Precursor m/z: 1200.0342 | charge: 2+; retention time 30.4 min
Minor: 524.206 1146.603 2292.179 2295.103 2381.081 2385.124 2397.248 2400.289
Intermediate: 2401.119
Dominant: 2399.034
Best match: DAEAHPWLSDYDDLTSASYDK
Match confidence: 0.60
Other contenders: none of these, 0.40
Precursor neutral mass: 2398.054 Da
Interpreted peaks: {"b(5)": 524.206, "precursor": 2399.034}

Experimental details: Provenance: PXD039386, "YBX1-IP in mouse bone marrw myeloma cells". Source species: Mus musculus. Experimental condition: material: bone marrow myeloma cells; treatment: immunoprecipitation with anti-YBX1 antibody; extract: YBX1 immunoprecipitate, in-gel trypsin digest. Enzyme: trypsin. For these measurements the instrument was Q Exactive HF and fragmentation was done by CID.